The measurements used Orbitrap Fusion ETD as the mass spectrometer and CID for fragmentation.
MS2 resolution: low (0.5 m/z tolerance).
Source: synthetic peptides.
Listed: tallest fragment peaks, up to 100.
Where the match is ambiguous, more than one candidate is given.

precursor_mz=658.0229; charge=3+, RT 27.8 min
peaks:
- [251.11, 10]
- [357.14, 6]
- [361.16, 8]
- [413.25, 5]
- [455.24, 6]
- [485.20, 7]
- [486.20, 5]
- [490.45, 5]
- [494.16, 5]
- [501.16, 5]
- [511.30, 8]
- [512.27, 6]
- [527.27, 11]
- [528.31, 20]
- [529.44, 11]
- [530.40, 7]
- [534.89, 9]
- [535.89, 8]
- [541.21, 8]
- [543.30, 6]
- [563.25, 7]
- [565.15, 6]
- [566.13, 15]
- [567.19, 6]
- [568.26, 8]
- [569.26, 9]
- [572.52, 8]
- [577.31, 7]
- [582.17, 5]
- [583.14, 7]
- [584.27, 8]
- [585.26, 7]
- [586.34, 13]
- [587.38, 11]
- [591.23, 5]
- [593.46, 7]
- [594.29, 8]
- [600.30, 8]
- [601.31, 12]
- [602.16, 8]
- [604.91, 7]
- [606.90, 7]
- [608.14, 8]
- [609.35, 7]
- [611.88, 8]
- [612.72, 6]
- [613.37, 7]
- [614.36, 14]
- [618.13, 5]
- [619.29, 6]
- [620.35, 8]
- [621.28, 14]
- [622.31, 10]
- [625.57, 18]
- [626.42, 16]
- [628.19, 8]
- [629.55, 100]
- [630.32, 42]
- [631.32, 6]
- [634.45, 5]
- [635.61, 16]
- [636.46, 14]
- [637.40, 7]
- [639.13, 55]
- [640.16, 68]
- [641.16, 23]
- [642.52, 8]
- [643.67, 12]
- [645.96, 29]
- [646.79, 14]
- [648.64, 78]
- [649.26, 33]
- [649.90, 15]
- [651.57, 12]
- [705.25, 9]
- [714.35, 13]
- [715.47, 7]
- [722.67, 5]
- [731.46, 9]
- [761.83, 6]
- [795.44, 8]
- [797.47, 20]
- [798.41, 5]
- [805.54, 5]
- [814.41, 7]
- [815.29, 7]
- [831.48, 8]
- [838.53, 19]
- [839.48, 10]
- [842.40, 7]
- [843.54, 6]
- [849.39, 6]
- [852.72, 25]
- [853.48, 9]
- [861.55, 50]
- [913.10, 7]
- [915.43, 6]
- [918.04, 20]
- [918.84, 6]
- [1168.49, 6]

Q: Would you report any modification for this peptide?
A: No, none.

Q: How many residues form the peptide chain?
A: 16 residues.

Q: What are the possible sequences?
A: HLQALLETSHQWPKQR [99%]

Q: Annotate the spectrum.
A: 528.31 y4+, 714.35 y5+ +W, 842.40 y6+ +Q, 584.27 y9++ +TSH, 648.64 y10++ +E, 705.25 y11++ +L, 797.47 y13++ +AL, 861.55 y14++ +Q, 918.04 y15++ +L, 251.11 b2+ +HL, 563.25 b5+ +QAL, 805.54 b7+ +LE, 566.13 b10++ +TSH, 629.55 b11++ +Q, 600.30 b15+++, 361.16 b3-H2O+, 715.47 y5+ isotope